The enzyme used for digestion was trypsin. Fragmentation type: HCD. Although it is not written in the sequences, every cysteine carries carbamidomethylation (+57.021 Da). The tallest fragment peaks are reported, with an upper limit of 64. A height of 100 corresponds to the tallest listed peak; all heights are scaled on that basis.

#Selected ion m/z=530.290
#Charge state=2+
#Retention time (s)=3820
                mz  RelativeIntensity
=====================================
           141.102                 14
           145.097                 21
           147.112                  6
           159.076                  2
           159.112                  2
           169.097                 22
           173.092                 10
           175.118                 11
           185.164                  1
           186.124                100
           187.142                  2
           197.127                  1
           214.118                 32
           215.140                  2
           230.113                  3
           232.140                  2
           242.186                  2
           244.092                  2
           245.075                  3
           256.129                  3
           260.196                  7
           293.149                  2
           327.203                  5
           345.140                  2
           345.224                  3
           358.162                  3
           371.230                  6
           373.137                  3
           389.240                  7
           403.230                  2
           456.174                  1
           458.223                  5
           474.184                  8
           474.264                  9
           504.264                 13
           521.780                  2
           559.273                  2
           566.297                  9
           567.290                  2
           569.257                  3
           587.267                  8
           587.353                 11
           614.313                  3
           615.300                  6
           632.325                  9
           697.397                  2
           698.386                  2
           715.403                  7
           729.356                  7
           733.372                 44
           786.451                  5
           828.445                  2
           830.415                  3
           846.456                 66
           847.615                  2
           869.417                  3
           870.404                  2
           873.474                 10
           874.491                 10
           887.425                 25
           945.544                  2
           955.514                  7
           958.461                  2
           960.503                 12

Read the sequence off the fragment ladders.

Precursor (2+) at m/z 530.290: neutral mass 1058.565 Da.

y series, read from the C-terminus, starting from water plus a proton (19.018):
y1 147.112: +128.094 = K
y2 260.196: +113.084 = L/I
y3 389.240: +129.044 = E
y4 504.264: +115.024 = D
y5 632.325: +128.061 = Q
y6 733.372: +101.047 = T
y7 846.456: +113.084 = L/I
The whole peptide (MH+) lies 213.12 above the last y ion, matching possibly G + R, or N + V (order not shown)

The b-ion series, read from the N-terminus, with a start of 1.007 (one proton):
b2 214.118: +213.111 = possibly G + R, or N + V (order not shown)
b3 327.203: +113.085 = L/I

Together the steps give [213.111]LTQDELK, with each open stretch written as its mass. Any L could be I.

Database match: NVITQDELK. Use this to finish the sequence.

213.111 = NV (calculated 213.111)
The whole peptide comes to 1058.561 Da, against 1058.565 measured.

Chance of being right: 99%
Marked peaks: 186.124 = a(2), 846.456 = y(7), 733.372 = y(6), 214.118 = b(2), 504.264 = y(4), 632.325 = y(5), 474.184 = int. TQDE, 260.196 = y(2), 389.240 = y(3), 371.230 = y(3)-H2O, 615.300 = y(5)-NH3, 147.112 = y(1), 458.223 = int. ITQD, 327.203 = b(3), 614.313 = y(5)-H2O, 230.113 = int. TQ, 358.162 = int. DEL, 373.137 = int. QDE, 245.075 = int. DE, 828.445 = y(7)-H2O, 215.140 = int. IT, 521.780 = p-NH3++, 242.186 = y(2)-H2O, 345.140 = int. TQD, 244.092 = int. QD, 197.127 = int. IT-H2O